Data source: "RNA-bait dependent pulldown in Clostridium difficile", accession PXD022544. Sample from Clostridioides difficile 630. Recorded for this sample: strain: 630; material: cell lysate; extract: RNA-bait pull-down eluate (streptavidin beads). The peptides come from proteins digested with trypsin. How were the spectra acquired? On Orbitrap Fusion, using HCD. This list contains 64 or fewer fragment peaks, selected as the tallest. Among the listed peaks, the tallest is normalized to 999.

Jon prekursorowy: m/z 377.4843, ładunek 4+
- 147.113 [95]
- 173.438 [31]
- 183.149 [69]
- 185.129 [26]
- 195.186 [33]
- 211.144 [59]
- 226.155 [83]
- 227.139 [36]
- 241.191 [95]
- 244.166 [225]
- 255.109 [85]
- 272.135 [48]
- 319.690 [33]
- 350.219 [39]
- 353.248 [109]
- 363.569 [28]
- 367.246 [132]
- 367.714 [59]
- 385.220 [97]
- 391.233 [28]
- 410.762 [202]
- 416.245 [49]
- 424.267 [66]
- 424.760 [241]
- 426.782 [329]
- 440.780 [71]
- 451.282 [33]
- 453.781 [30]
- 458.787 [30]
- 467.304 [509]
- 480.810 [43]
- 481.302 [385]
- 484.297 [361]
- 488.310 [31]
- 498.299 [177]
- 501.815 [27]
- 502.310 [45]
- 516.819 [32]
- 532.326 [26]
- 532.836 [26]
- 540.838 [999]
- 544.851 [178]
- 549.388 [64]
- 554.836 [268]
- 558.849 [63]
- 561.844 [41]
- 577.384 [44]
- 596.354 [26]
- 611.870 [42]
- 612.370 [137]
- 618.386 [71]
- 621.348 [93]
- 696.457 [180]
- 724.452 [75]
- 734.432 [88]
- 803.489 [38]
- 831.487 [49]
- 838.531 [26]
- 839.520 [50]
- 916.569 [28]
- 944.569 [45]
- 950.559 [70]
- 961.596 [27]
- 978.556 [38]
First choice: [+42.0106]-LIDRPIRPLFPK
Probability: 0.30
Close rivals: anything else [0.70]
Ions assigned: [(147.113, "y1"), (226.155, "y2-H2O"), (227.139, "y2-NH3"), (241.191, "a2"), (244.166, "y2"), (391.233, "y3"), (451.282, "y11+++"), (453.781, "b7++"), (502.310, "b8++"), (558.849, "b9++")]